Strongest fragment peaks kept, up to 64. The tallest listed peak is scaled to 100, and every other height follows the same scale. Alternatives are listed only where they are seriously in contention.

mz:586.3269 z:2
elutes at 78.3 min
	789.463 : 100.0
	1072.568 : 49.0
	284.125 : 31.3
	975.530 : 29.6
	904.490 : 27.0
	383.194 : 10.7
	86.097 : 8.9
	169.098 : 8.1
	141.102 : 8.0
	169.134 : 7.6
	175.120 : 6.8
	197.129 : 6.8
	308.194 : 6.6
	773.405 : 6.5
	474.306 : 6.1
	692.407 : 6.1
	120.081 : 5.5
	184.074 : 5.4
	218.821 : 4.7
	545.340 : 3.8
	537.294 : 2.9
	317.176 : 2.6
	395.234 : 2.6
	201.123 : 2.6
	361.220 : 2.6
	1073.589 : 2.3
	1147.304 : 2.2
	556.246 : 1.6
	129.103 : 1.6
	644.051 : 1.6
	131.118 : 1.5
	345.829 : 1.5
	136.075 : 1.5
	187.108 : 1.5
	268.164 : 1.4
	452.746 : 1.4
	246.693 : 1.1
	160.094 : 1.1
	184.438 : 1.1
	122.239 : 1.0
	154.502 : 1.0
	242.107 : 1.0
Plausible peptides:
#1 VPADPFAIVSR | almost certain, 99%
Elemental formula: C54H86N14O15
Precursor mass error: -0.4 ppm
Intensity explained: 86%
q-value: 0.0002
Source protein: Angiomotin (AMOT, Q4VCS5)
Position in protein: 423-433
Measured neutral mass: 1170.639 Da
Peak identities: y7 = 789.463, y10 = 1072.568, int PAD = 284.125, y9 = 975.530, y8 = 904.490, b4 = 383.194, Imm-L/I = 86.097, int PA = 169.098, int PA-CO = 141.102, a2 = 169.134, y1 = 175.120, b2 = 197.129, y4 = 474.306, y6 = 692.407, Imm-F = 120.081, y5 = 545.340, y7++ = 395.234, y3 = 361.220, int VS = 187.108, b3 = 268.164, y8++ = 452.746

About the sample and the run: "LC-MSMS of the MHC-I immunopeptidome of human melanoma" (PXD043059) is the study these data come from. Sample from Homo sapiens. Recorded for this sample: extract: MHC class I immunoprecipitated peptides. These are peptides measured without any protease digest. The spectra were recorded on orbitrap.